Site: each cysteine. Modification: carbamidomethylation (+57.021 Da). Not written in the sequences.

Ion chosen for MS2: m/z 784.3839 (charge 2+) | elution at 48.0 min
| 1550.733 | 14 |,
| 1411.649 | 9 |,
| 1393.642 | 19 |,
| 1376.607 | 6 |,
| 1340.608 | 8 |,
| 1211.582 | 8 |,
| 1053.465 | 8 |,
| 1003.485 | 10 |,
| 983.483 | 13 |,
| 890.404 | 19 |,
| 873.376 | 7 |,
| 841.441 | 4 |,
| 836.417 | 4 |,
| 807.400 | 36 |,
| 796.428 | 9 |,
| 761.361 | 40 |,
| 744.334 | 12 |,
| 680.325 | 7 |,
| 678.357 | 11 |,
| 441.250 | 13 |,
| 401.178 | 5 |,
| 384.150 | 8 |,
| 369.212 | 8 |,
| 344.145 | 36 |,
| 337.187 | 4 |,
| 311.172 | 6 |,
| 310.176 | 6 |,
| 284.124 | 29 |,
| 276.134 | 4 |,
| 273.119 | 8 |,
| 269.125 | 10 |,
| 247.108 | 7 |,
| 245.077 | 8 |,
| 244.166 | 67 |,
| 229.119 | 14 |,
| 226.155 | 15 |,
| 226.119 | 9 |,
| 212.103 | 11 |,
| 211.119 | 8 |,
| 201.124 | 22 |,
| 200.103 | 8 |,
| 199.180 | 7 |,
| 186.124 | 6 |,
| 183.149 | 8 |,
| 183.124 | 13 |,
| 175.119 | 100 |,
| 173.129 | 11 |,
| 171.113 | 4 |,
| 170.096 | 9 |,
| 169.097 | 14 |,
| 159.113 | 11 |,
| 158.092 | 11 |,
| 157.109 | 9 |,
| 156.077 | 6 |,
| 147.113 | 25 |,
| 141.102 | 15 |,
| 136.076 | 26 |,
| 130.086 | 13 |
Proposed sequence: RASSIMDELFQDR, probability 99%
Modified residues: none
Molecular formula: C65H106N20O23S
Theoretical neutral mass: 1566.7460 Da
Mass error: +4.6 ppm
Explained intensity: 39%
Bonds covered: 7 of 12
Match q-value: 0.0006
Taxon: Equus caballus
Precursor neutral mass: 1566.753 Da
Peptide ends: one end was not made by the enzyme
Stretches of unproven order: S3-I5, M6-D7, F10-D12
Ions assigned: 175.119 y(1); 678.357 y(5); 807.400 y(6); 1053.465 y(8); 1340.608 y(11); 1411.649 y(12); 761.361 b(7); 890.404 b(8); 1003.485 b(9); 1393.642 b(12); 157.109 y(1)-H2O; 158.092 y(1)-NH3; 273.119 y(2)-NH3; 401.178 y(3)-NH3; 211.119 b(2)-NH3; 744.334 b(7)-NH3; 873.376 b(8)-NH3; 1376.607 b(12)-NH3

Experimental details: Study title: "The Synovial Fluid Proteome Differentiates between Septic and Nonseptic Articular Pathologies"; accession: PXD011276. Sample from Equus caballus. Digestion protease: trypsin. Instrument: Q Exactive.